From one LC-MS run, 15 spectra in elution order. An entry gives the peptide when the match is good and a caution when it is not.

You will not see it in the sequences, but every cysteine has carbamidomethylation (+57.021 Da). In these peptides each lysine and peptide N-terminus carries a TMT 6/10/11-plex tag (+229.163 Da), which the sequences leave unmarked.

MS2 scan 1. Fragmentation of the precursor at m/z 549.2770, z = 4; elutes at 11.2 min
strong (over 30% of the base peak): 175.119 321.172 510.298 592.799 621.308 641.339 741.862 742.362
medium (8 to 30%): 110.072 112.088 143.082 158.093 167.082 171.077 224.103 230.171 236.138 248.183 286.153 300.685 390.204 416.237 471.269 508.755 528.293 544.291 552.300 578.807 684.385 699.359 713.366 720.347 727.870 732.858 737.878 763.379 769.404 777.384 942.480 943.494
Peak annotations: 175.119 [y1], 471.269 [y5], 236.138 [y5++], 528.293 [y6], 641.339 [y7], 321.172 [y7++], 769.404 [y9], 508.755 [b8++], 592.799 [b10++], 621.308 [b11++], 741.862 [b14++], 777.384 [b15++], 158.093 [y1-NH3], 286.153 [y3-NH3], 732.858 [b14-H2O++], 143.082 [int P[+15.9949]G-CO], 171.077 [int P[+15.9949]G], 112.088 [immonium R-NH3], 230.171 [tag ion], 742.362 [b14++ isotope]
Possible sequences:
  NGDRGETGPAGPSGAP[+15.9949]GPAGAR | toss-up

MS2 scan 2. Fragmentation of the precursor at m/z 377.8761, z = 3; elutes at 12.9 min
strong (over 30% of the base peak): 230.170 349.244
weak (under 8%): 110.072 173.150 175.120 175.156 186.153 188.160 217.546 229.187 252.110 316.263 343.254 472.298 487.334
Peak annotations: 343.254 [b1], 472.298 [b2], 110.072 [immonium H], 230.170 [tag ion]
Possible sequences:
  LEPVHNHG | long shot

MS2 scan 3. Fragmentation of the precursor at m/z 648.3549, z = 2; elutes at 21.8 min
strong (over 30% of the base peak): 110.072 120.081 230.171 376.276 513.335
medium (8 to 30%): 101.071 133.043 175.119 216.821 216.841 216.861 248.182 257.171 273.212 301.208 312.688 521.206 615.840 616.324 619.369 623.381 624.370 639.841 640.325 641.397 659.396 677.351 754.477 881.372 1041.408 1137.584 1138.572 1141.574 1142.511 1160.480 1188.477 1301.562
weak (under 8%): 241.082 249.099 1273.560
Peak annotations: 376.276 [y1], 619.369 [y3], 301.208 [b1], 677.351 [b4], 273.212 [a1], 639.841 [precursor-NH3++], 120.081 [immonium F], 230.171 [tag ion]
Possible sequences:
  ANFN[+0.9840]NEK | likely
  AN[+0.9840]FNNEK | long shot
Same sequence; the site is what is uncertain.

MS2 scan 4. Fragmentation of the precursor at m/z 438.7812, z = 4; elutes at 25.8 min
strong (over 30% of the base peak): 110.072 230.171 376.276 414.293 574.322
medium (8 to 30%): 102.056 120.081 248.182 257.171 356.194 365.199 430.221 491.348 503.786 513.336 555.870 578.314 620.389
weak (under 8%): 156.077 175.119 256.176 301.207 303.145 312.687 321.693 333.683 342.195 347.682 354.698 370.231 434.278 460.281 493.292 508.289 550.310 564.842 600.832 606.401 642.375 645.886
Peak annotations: 376.276 [y1], 513.336 [y2], 257.171 [y2++], 642.375 [y3], 321.693 [y3++], 564.842 [y5++], 301.207 [b1], 414.293 [b2], 491.348 [b5++], 555.870 [b6++], 620.389 [b7++], 312.687 [y3-H2O++], 434.278 [precursor-H2O++++], 102.056 [immonium E], 110.072 [immonium H], 230.171 [tag ion]
Possible sequences:
  ALPLKEEHK | near certain

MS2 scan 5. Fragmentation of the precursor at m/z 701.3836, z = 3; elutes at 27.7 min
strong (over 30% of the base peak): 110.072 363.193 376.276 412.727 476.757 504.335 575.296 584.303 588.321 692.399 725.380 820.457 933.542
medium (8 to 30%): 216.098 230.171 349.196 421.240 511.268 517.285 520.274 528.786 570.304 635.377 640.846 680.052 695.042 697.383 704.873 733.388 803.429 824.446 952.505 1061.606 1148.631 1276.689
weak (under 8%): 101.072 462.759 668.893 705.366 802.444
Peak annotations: 376.276 [y1], 504.335 [y2], 635.377 [y3], 692.399 [y4], 820.457 [y5], 933.542 [y6], 1061.606 [y7], 1148.631 [y8], 1276.689 [y9], 517.285 [b3], 588.321 [b4], 725.380 [b5], 363.193 [b5++], 824.446 [b6], 412.727 [b6++], 952.505 [b7], 476.757 [b7++], 520.274 [b8++], 584.303 [b9++], 640.846 [b10++], 704.873 [b11++], 733.388 [b12++], 803.429 [y5-NH3], 570.304 [b4-H2O], 511.268 [b8-H2O++], 575.296 [b9-H2O++], 697.383 [a5], 695.042 [precursor-NH3+++], 216.098 [int QS], 101.072 [immonium Q], 110.072 [immonium H], 230.171 [tag ion]
Possible sequences:
  DTAAHVQSQLQGMQK as its M+2 isotope | near certain

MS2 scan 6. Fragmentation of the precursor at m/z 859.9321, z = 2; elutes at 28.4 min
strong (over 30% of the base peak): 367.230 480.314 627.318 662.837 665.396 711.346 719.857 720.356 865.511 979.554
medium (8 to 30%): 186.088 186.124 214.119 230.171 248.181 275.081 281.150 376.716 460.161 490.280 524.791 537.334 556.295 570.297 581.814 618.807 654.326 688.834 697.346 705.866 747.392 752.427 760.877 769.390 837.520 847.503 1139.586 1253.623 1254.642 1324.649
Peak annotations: 281.150 [y2], 367.230 [b1], 480.314 [b2], 537.334 [b3], 665.396 [b4], 752.427 [b5], 865.511 [b6], 979.554 [b7], 490.280 [b7++], 1139.586 [b8], 570.297 [b8++], 1253.623 [b9], 627.318 [b9++], 662.837 [b10++], 719.857 [b11++], 769.390 [b12++], 847.503 [b6-H2O], 618.807 [b9-NH3++], 654.326 [b10-NH3++], 711.346 [b11-NH3++], 760.877 [b12-NH3++], 837.520 [a6], 186.088 [int GQ], 186.124 [int NV-CO], 214.119 [int NV], 275.081 [int NC], 460.161 [int NCNA], 230.171 [tag ion], 720.356 [b11++ isotope]
Possible sequences:
  HLGQSLNCNANVY | near certain

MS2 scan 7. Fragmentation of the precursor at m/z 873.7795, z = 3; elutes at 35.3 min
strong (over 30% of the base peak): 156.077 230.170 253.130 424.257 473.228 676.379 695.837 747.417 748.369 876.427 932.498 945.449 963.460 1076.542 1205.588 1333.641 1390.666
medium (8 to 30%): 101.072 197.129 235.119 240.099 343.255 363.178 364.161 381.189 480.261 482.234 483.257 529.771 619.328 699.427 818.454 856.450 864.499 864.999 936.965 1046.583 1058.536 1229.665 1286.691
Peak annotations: 156.077 [y1], 253.130 [y2], 381.189 [y3], 480.261 [y4], 676.379 [y6], 747.417 [y7], 818.454 [y8], 932.498 [y9], 1229.665 [y12], 1286.691 [y13], 619.328 [b4], 748.369 [b5], 876.427 [b6], 963.460 [b7], 1076.542 [b8], 1205.588 [b9], 1333.641 [b10], 1390.666 [b11], 235.119 [y2-H2O], 363.178 [y3-H2O], 364.161 [y3-NH3], 945.449 [b7-H2O], 1058.536 [b8-H2O], 197.129 [int PV], 424.257 [int PVVQ], 483.257 [int PSLNA], 101.072 [immonium Q], 230.170 [tag ion]
Possible sequences:
  SSSQEQSLEQGPSLNAAPVVQPH | near certain

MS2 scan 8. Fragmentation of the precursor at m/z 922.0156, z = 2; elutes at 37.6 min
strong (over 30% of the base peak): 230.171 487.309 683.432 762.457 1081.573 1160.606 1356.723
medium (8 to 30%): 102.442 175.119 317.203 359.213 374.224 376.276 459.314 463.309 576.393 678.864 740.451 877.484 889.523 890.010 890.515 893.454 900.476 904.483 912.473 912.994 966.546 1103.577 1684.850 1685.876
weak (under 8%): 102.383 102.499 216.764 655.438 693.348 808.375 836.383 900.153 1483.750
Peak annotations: 376.276 [y1], 463.309 [y2], 576.393 [y3], 762.457 [y5], 877.484 [y6], 1103.577 [y8], 1160.606 [y9], 1356.723 [y11], 678.864 [y11++], 317.203 [b1], 374.224 [b2], 487.309 [b3], 683.432 [b5], 740.451 [b6], 966.546 [b8], 1081.573 [b9], 459.314 [a3], 655.438 [a5], 230.171 [tag ion]
Possible sequences:
  SGLPVGPEN[+0.9840]GELSK | near certain

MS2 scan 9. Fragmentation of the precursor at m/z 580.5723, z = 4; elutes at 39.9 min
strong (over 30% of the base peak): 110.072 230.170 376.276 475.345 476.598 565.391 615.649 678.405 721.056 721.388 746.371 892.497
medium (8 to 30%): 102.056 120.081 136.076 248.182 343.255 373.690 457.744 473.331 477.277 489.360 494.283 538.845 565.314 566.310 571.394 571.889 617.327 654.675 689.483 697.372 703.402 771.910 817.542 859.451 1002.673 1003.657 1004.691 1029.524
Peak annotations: 376.276 [y1], 475.345 [y2], 538.845 [y5++], 476.598 [y8+++], 771.910 [y9++], 494.283 [b2], 565.314 [b3], 678.405 [b4], 892.497 [b6], 102.056 [immonium E], 136.076 [immonium Y], 230.170 [tag ion]
Possible sequences:
  YTALVDAEEKEDVK with a sodium ion in place of a proton (+21.982 Da); the site is not settled | very likely

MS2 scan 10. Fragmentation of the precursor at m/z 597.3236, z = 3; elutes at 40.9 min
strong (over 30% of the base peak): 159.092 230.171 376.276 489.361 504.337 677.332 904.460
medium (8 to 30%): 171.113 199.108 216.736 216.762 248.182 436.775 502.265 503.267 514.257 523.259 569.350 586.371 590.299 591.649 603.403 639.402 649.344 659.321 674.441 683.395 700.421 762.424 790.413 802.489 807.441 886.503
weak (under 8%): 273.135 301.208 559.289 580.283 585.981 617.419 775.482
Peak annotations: 376.276 [y1], 489.361 [y2], 603.403 [y3], 700.421 [y4], 886.503 [y5], 301.208 [b1], 503.267 [b3], 590.299 [b4], 677.332 [b5], 790.413 [b6], 904.460 [b7], 586.371 [y3-NH3], 683.395 [y4-NH3], 659.321 [b5-H2O], 762.424 [a6], 591.649 [precursor-NH3+++], 159.092 [immonium W], 230.171 [tag ion]
Possible sequences:
  ASDSSINWN[-17.0265]NLK | toss-up
  ASDSSINWNN[-17.0265]LK | long shot
Same sequence; the site is what is uncertain.

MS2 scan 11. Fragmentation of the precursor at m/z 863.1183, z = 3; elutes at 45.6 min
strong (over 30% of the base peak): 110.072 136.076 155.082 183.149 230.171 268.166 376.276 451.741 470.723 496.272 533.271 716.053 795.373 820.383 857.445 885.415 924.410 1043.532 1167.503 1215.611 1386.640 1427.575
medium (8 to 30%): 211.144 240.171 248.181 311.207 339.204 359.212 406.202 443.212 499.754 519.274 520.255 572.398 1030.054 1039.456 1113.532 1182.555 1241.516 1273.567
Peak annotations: none made
Possible sequences: none found

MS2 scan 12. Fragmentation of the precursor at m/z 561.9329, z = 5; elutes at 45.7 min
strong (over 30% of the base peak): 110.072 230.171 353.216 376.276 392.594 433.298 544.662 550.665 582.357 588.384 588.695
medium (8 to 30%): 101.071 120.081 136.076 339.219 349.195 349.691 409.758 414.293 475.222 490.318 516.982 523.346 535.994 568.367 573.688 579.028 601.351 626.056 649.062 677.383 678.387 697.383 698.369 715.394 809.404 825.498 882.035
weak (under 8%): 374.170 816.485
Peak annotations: 376.276 [y1], 433.298 [y2], 490.318 [y3], 601.351 [y4], 715.394 [y5], 414.293 [b2], 568.367 [b4], 353.216 [b5++], 409.758 [b6++], 588.384 [b7++], 392.594 [b7+++], 516.982 [b10+++], 825.498 [b11++], 550.665 [b11+++], 882.035 [b12++], 626.056 [b13+++], 698.369 [y5-NH3], 349.691 [y5-NH3++], 816.485 [b11-H2O++], 374.170 [int PFE], 475.222 [int PFET], 101.071 [immonium Q], 110.072 [immonium H], 120.081 [immonium F], 230.171 [tag ion]
Possible sequences:
  ALPGHLKPFETLLSQNQ[-17.0265]GGK | toss-up
  ALPGHLKPFETLLSQN[-17.0265]QGGK | long shot
Same sequence; the site is what is uncertain.

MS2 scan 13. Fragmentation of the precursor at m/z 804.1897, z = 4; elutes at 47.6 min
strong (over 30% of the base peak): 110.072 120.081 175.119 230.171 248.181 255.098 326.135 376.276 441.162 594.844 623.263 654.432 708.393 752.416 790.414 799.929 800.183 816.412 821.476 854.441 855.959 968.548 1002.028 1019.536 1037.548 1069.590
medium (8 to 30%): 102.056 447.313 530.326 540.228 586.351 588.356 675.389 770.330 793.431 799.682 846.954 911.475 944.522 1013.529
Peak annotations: 175.119 [y1], 654.432 [y6], 855.959 [y16++], 1013.529 [y19++], 530.326 [b5++], 594.844 [b6++], 752.416 [b9++], 816.412 [b18+++], 846.954 [y16-H2O++], 799.682 [precursor-H2O++++], 799.929 [precursor-NH3++++], 441.162 [int E[+21.9819]STT], 102.056 [immonium E], 110.072 [immonium H], 120.081 [immonium F], 230.171 [tag ion], 800.183 [precursor-NH3++++ isotope]
Possible sequences:
  KTFSHELSDFGLESTTGEIPVVAIR, carrying a sodium ion in place of a proton (+21.982 Da) at an undetermined site | toss-up

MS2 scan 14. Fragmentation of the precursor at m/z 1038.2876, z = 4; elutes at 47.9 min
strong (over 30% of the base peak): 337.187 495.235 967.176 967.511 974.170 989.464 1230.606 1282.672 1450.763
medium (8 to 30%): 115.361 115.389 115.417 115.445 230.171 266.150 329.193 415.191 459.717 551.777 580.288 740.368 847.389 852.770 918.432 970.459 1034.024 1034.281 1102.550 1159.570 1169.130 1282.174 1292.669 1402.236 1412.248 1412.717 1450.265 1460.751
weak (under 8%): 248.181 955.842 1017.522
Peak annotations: 329.193 [y3], 740.368 [y8], 970.459 [y10], 1292.669 [y23++], 1460.751 [y27++], 974.170 [y27+++], 847.389 [b5], 918.432 [b6], 989.464 [b7], 1102.550 [b8], 1159.570 [b9], 1230.606 [b10], 1034.024 [precursor-NH3++++], 266.150 [int APP], 337.187 [int APPA], 230.171 [tag ion], 1034.281 [precursor-NH3++++ isotope]
Possible sequences:
  EEETEAAIGAPPAAPEGPETKPVLMALTEGPGAEGPR plus a sodium ion in place of a proton (+21.982 Da), site not determined | toss-up

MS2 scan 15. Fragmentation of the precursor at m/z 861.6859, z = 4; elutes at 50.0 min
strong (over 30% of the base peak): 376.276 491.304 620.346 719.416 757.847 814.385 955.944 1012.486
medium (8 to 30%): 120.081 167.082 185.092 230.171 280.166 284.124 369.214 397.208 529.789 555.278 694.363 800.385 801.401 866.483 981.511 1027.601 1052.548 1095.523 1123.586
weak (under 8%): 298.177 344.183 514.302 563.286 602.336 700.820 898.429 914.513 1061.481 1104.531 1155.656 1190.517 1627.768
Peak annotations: 376.276 [y1], 491.304 [y2], 620.346 [y3], 719.416 [y4], 866.483 [y5], 981.511 [y6], 1052.548 [y7], 1123.586 [y8], 700.820 [b10++], 757.847 [b11++], 1627.768 [b12], 814.385 [b12++], 898.429 [b14++], 955.944 [b15++], 1012.486 [b16++], 1104.531 [b18++], 602.336 [y3-H2O], 1095.523 [b18-H2O++], 167.082 [int PS-H2O], 185.092 [int PS], 280.166 [int LPS-H2O], 284.124 [int PAD], 298.177 [int LPS], 369.214 [int PSIA], 397.208 [int IPAD], 555.278 [int PSIAAD], 120.081 [immonium F], 230.171 [tag ion]
Possible sequences:
  SQCLAETEHDNIPADLPSIAADFVEDK | likely

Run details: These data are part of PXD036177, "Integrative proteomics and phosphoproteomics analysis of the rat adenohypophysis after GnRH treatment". Sample organism: Rattus norvegicus. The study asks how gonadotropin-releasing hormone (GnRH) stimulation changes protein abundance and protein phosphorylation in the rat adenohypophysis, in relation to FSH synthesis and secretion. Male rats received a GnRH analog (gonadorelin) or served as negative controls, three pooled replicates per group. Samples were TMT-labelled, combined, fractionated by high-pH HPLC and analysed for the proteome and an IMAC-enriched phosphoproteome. Sample details: material: adenohypophysis; multiplexed conditions: negative control and GnRH (gonadorelin) treated. The protease here was trypsin. Fragment spectra were generated by HCD and measured on Q Exactive HF.